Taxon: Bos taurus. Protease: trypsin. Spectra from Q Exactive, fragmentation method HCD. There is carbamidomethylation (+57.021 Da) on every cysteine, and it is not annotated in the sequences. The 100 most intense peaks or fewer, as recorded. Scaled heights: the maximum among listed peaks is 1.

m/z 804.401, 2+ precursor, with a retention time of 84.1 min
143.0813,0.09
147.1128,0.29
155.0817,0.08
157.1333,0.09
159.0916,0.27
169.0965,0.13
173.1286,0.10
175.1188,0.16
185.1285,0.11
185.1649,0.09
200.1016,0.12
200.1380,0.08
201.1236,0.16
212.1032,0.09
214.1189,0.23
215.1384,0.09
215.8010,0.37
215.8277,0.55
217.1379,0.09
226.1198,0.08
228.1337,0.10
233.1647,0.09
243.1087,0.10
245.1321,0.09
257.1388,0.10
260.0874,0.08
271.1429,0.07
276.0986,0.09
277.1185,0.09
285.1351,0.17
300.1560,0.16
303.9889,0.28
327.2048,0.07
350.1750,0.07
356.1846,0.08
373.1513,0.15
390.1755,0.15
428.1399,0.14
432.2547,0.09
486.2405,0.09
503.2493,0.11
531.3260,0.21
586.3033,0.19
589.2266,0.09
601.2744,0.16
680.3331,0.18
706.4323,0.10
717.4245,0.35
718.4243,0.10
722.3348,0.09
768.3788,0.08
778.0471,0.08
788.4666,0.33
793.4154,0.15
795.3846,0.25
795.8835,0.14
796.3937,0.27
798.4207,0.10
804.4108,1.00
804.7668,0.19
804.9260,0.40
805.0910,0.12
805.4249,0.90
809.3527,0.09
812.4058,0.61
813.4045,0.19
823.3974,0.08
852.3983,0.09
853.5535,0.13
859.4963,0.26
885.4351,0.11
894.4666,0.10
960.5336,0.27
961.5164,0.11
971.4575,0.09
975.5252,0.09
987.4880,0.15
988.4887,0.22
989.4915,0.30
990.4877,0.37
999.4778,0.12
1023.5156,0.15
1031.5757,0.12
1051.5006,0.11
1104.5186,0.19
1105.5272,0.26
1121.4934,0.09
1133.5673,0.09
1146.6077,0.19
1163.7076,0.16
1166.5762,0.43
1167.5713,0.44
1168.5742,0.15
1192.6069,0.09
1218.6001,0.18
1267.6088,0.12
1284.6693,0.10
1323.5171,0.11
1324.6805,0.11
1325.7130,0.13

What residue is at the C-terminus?
Arginine, symbol R.

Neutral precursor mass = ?
1606.787 Da. Working: subtract the proton mass 1.00728 from the m/z, then multiply by 2.

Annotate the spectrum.
y1 +R 175.1188 | y4 +PWQ 586.3033 | y6 +PE 812.4058 | y9 +PAW 1166.5762 | b2 +AA 143.0813 | b3 +A 214.1189 | b4 +L 327.2048 | b8 796.3937 | y8-H2O 1051.5006 | Imm-W 159.0916 | y6+i 813.4045 | y9+i 1167.5713 | y9+2i 1168.5742

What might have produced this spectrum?
* AAALDPAWPEPWQR (99%)

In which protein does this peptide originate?
Tetratricopeptide repeat protein 5 (TTC5, Q0P5H9), residues 250 to 263.

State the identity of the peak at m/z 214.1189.
At m/z 214.1189 the ion is b3, which denotes the first 3 residues (AAA), charge 1+.

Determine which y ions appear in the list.
y1, y4, y6 and y9.